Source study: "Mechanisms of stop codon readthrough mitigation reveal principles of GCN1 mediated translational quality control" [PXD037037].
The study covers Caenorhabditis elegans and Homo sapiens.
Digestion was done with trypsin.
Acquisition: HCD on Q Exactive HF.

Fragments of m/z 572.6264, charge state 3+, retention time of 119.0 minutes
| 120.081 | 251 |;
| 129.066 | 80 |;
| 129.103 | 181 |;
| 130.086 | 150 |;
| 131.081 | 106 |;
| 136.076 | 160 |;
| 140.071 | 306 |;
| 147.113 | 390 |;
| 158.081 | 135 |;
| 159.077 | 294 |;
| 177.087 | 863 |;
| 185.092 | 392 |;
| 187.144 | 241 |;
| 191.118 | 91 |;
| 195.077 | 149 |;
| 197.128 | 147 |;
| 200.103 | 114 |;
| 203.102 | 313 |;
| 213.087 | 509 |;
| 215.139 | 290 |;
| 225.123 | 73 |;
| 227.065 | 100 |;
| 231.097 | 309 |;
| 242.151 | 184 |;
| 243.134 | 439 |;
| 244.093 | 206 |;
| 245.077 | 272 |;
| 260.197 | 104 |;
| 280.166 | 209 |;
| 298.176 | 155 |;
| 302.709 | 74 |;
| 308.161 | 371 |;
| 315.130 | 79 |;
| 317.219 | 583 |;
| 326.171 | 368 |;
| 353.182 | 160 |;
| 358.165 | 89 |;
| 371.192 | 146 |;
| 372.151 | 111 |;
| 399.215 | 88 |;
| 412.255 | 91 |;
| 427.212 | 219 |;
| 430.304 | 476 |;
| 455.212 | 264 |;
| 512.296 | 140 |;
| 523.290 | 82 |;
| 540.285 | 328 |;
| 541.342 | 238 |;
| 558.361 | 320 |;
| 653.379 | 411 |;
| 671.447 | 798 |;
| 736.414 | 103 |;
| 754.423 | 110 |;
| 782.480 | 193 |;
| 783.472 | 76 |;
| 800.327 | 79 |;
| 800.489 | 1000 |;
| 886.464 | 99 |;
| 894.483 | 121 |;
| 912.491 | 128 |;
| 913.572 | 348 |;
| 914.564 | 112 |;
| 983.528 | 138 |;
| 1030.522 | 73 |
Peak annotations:
* 120.08 = imm F
* 159.08 = y2-H2O
* 177.09 = y2
* 191.12 = a2
* 315.13 = internal AQD
* 372.15 = internal GAQD
* 399.22 = a4
* 427.21 = b4
* 512.30 = a5
* 540.29 = b5
* 653.38 = b6
* 736.41 = b7-H2O
* 754.42 = b7
* 894.48 = b9-H2O
* 912.49 = b9
* 983.53 = b10
What it could be:
1. AFAHLITTGAQDELASA [probable, 90%]
Mods: none; Precursor error: +2.8 ppm; Intensity explained: 23%; Backbone bonds with an ion: 7 of 16; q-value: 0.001; Measured neutral mass: 1714.857 Da
Likely also present: ETIELQIGLK, 2+, precursor 572.34. Ions: y1 147.11, b2 231.10, y2 260.20, y3 317.22, y4 430.30, y5 558.36, y6 671.45, y7 800.49, y8 913.57